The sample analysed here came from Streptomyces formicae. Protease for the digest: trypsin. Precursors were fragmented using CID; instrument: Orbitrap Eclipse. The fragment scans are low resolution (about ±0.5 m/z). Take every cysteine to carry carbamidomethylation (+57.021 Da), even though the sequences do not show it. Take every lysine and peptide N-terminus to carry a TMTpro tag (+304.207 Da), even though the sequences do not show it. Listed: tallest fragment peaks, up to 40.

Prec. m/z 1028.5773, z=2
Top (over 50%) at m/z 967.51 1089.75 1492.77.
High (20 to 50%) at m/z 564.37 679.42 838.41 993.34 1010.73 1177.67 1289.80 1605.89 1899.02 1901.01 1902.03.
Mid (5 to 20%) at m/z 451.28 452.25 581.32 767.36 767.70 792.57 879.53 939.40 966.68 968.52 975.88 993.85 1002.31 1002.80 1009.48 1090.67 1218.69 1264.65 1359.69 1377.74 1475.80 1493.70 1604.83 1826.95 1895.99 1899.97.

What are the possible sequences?
FEGEAEPLSIDLK
Match confidence: 99%

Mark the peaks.
451.28 y1+, 452.25 b1+, 564.37 y2+, 581.32 b2+, 679.42 y3+, 767.36 b4+, 792.57 y4+, 838.41 b5+, 879.53 y5+, 967.51 b6+, 968.52 b6+ isotope, 1089.75 y7+, 1090.67 y7+ isotope, 1177.67 b8+, 1218.69 y8+, 1264.65 b9+, 1289.80 y9+, 1359.69 b10-H2O+, 1377.74 b10+, 1475.80 y11+, 1492.77 b11+, 1493.70 b11+ isotope, 1604.83 y12+, 1605.89 b12+

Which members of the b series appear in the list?
b1, b2, b4, b5, b6, b8, b9, b10, b11 and b12.